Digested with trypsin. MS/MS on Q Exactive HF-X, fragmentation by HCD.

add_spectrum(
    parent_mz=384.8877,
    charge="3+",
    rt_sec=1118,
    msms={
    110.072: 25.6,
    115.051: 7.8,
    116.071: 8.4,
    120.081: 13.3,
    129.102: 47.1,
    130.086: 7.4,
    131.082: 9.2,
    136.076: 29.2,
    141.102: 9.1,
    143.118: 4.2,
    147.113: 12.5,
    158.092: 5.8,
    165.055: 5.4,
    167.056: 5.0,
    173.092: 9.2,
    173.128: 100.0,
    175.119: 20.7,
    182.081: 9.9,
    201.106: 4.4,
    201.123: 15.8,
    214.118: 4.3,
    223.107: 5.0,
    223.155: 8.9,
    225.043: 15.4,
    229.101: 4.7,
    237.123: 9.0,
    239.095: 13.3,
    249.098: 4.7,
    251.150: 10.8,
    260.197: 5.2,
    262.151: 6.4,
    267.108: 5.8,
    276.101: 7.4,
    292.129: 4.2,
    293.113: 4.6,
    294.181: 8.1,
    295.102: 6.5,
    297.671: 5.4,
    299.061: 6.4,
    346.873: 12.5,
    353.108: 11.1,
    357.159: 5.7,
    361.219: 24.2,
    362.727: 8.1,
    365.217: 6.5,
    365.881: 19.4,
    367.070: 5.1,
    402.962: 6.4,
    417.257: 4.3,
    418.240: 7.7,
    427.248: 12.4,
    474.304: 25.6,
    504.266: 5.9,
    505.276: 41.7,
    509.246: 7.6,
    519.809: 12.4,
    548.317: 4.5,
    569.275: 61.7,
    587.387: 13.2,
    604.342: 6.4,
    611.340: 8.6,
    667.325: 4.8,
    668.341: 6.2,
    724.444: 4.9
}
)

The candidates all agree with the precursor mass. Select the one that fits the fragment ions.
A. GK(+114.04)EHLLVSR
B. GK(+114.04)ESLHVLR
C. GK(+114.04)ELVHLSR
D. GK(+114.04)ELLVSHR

Option A.

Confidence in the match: almost certain
What each peak is:
110.072 → imm. H
158.092 → y1-NH3+
175.119 → y1+
262.151 → y2+
361.219 → y3+
362.727 → y6++
365.881 → y8+++
418.240 → y7-H2O++
427.248 → y7++
474.304 → y4+
548.317 → y8++
587.387 → y5+
724.444 → y6+